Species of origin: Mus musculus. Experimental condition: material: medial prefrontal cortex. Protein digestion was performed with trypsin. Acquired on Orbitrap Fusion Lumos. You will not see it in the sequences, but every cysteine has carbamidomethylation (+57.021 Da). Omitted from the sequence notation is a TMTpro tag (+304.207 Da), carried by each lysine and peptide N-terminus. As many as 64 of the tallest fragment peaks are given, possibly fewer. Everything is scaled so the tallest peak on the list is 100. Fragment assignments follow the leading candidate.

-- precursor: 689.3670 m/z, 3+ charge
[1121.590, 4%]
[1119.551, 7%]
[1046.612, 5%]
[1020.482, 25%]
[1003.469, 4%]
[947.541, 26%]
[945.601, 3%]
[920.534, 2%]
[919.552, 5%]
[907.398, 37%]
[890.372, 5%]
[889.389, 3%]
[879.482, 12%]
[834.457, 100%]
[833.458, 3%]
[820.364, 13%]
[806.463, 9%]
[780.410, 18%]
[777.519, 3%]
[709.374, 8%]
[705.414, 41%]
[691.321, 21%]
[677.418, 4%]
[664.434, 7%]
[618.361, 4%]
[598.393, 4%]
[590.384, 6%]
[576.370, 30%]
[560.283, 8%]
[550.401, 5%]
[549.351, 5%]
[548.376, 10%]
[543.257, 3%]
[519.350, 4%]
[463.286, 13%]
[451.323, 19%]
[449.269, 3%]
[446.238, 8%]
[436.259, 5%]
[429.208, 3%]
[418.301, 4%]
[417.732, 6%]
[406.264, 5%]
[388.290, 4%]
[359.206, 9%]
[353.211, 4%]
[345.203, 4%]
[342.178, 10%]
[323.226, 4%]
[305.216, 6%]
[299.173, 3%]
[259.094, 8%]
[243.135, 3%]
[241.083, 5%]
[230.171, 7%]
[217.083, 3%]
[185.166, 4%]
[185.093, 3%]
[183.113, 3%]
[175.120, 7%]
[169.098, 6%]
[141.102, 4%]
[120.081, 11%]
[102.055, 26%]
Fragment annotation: 175.120 is y1; 359.206 is y3; 446.238 is y4; 560.283 is y5; 691.321 is y6; 820.364 is y7; 907.398 is y8; 1020.482 is y9; 1119.551 is y10; 406.264 is b1; 463.286 is b2; 576.370 is b3; 705.414 is b4; 834.457 is b5; 947.541 is b6; 1046.612 is b7; 342.178 is y3-NH3; 429.208 is y4-NH3; 543.257 is y5-NH3; 889.389 is y8-H2O; 890.372 is y8-NH3; 548.376 is a3; 677.418 is a4; 806.463 is a5; 919.552 is a6; 185.093 is int SP; 217.083 is int SE; 241.083 is int EE-H2O; 243.135 is int LE; 259.094 is int EE; 102.055 is imm(E); 305.216 is tag ion
Proposed peptide: TGLEELVLSEMNSPSR - 0.99
Modified residues: only the fixed ones
Formula: C81[13C]7H149N21[15N]2O31S
Theoretical neutral mass: 2065.0686 Da
Mass error: +5.1 ppm
Explained intensity: 72%
Protein: GRIP1-associated protein 1 (Gripap1, Q8VD04)
Residues: 608-623
Protein's organism: Mus musculus